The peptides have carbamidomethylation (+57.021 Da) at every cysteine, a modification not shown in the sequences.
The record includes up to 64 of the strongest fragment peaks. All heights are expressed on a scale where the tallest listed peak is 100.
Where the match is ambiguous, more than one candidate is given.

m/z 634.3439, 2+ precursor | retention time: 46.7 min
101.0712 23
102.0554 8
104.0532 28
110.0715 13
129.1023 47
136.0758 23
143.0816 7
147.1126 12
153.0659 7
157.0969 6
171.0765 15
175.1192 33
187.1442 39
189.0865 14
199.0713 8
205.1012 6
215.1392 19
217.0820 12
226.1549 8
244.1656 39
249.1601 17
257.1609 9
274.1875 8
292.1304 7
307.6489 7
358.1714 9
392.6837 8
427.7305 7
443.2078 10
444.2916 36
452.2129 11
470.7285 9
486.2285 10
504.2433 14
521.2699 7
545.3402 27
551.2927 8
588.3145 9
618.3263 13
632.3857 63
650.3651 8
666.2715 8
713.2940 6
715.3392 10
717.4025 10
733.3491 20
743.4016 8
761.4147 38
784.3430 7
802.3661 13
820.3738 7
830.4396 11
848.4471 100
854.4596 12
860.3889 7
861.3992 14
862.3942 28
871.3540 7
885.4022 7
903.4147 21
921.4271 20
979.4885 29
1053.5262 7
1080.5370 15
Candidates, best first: {"TIAQHVAMATPK": "confident, 99%"}
Mods: none
Calculated mass: 1266.6754 Da
Error: -1.7 ppm
Explained intensity: 27%
Backbone bonds with an ion: 6 of 11
Neutral mass: 1266.673 Da
Order not shown by the fragments: T1-I2, A3-Q4, A7-T10
Fragment assignments: imm Q = 101.0712, imm M = 104.0532, imm H = 110.0715, y1-H2O = 129.1023, y1 = 147.1126, a2 = 187.1442, b2 = 215.1392, y2-H2O = 226.1549, y2 = 244.1656, y8²⁺ = 427.7305, b5 = 551.2927, y6 = 618.3263, b6 = 650.3651, y7 = 717.4025, y8 = 854.4596

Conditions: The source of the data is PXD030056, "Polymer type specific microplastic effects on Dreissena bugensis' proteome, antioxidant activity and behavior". The material is from Dreissena rostriformis bugensis. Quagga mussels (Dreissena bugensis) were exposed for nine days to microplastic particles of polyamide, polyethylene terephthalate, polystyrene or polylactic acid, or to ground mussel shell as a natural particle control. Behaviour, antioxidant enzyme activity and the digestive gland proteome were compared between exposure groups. Experimental condition: material: digestive gland. Digested with trypsin. Analysis was carried out on Q Exactive HF-X.